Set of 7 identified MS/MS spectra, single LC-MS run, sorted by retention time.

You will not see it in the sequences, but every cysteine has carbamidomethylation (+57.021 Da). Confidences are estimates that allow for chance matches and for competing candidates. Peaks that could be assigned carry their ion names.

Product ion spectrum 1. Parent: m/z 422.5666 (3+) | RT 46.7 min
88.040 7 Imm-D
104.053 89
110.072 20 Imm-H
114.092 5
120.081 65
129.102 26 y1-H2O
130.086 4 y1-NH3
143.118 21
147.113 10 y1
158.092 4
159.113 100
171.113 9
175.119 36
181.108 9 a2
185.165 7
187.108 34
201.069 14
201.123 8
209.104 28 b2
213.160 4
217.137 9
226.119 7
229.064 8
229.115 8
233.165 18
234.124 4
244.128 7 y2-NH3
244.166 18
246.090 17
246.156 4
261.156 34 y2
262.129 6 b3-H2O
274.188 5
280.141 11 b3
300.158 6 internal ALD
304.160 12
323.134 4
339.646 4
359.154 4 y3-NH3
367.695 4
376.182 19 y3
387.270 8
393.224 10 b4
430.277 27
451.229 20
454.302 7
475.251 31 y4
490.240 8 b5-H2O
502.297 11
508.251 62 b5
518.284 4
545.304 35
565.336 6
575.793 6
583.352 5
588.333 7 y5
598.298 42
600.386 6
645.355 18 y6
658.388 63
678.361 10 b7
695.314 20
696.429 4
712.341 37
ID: HAALDIGLVDNK - almost certain

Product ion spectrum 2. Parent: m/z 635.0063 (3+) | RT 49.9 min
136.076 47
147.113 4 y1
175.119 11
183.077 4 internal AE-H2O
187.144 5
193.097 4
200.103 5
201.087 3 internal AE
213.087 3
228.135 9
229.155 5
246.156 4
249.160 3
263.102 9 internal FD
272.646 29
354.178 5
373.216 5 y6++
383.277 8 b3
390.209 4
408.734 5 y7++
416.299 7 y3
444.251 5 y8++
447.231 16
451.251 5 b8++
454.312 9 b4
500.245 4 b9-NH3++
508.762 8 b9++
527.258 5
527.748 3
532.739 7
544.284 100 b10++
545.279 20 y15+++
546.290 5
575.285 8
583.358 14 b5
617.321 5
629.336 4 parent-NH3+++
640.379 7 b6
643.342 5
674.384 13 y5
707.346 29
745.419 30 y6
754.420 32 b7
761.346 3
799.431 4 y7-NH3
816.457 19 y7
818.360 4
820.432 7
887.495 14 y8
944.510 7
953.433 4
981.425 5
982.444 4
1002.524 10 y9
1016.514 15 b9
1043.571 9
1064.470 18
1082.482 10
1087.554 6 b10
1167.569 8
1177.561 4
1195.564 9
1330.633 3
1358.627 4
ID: RLLAEGNFDAAAEEIRK - almost certain
Looks chimeric with: VQVSTLPLEER, charge 2, m/z 635.86; its peaks: 175.12 is y1 | 228.14 is b2 | 546.29 is y4 | 643.34 is y5 | 944.51 is y8 | 1043.57 is y9

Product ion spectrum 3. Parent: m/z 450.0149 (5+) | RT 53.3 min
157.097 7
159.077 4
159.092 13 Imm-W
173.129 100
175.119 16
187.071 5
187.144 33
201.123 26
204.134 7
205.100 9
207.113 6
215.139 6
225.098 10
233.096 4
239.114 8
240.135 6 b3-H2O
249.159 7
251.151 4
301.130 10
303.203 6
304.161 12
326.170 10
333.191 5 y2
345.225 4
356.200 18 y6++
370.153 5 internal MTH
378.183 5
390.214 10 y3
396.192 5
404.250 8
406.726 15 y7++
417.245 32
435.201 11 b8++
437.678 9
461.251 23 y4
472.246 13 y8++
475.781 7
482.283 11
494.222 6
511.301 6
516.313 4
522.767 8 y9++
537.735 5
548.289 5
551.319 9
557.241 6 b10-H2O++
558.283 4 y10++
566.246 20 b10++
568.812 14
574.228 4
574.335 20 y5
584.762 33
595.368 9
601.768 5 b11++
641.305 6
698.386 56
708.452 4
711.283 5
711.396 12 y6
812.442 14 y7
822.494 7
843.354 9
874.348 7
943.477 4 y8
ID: GSIYHSHSFDATMTHIAGWK - almost certain

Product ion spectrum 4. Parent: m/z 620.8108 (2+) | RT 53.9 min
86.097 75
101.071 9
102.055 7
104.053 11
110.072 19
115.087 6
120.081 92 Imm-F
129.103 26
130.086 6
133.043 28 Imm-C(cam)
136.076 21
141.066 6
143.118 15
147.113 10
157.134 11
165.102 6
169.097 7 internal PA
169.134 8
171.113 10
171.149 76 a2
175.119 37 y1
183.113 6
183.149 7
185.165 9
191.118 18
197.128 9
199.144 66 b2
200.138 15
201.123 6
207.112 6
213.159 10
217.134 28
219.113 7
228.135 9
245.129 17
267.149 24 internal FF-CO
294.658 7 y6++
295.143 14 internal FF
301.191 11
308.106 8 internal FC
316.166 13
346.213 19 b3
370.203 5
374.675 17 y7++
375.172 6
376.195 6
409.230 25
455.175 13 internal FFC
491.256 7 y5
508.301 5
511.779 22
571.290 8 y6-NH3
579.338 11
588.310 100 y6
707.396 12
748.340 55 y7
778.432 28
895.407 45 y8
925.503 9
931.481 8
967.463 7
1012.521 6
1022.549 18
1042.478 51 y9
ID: VVFFCPASSAR - almost certain
Looks chimeric with: AFPFAQAVPHR, charge 2, m/z 620.83; its peaks: 219.11 is b2 | 316.17 is b3 | 409.23 is y3 | 508.30 is y4 | 579.34 is y5 | 707.40 is y6 | 778.43 is y7 | 925.50 is y8 | 1022.55 is y9

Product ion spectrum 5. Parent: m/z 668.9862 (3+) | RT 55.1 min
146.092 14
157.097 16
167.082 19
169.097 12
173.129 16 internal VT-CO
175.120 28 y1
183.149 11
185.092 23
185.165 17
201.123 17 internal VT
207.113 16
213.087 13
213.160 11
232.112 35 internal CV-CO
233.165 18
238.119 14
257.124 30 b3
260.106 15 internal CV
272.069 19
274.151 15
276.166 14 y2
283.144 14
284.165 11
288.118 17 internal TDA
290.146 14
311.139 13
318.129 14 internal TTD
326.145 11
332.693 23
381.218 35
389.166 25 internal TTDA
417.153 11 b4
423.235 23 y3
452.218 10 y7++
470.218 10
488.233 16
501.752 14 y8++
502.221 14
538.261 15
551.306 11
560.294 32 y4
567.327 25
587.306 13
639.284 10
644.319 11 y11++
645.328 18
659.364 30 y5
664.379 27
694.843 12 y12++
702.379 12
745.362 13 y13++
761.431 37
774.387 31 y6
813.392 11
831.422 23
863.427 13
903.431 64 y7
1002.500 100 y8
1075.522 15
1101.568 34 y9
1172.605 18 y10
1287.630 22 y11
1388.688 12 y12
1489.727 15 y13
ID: GAQCVTTDAVVEDVHFTR - almost certain

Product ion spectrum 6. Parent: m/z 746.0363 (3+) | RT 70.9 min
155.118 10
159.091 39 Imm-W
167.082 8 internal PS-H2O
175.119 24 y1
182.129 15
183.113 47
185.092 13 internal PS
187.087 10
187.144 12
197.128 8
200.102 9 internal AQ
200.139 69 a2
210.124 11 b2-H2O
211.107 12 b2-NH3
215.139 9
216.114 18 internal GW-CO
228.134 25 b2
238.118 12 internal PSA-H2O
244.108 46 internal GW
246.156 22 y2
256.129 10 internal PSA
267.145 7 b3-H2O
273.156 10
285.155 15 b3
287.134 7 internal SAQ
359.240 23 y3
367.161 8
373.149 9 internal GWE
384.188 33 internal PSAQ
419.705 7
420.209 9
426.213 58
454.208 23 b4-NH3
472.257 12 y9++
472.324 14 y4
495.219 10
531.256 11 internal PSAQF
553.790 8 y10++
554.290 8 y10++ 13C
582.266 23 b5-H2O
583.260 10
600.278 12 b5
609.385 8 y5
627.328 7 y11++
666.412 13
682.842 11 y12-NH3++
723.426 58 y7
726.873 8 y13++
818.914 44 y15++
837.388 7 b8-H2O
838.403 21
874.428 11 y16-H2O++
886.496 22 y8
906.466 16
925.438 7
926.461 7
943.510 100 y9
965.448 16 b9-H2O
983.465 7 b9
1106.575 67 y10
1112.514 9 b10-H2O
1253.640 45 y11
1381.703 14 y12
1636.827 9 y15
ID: QVGWEPSAQFYGYGGHIIAR - almost certain

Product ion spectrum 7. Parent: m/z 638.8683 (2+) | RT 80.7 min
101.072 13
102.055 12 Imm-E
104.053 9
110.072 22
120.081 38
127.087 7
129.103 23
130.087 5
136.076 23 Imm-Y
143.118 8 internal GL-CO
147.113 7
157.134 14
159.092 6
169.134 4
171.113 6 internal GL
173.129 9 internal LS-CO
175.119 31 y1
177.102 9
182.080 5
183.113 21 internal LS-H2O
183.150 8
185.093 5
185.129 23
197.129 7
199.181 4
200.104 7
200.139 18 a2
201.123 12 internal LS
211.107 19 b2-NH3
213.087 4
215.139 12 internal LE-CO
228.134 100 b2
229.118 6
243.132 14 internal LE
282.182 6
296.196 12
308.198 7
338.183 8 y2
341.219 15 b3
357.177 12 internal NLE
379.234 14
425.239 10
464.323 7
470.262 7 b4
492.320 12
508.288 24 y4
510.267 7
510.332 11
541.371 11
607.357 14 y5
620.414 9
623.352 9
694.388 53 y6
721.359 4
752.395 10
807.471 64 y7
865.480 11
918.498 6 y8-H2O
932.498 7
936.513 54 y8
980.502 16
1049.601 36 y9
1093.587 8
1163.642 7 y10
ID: LNLELSVGLYR - almost certain

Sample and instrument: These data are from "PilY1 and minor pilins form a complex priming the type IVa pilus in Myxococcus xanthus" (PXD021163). The sample was obtained from Myxococcus xanthus DK 1622. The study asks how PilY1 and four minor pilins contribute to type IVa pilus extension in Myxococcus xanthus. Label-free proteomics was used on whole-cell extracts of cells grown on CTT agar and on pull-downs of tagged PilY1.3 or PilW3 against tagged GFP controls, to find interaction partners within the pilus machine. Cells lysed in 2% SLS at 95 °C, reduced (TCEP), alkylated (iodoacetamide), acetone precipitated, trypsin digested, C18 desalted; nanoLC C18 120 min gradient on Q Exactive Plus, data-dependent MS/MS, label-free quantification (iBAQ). Recorded for this sample: strain: DK1622 derivative. Proteins were proteolysed with trypsin.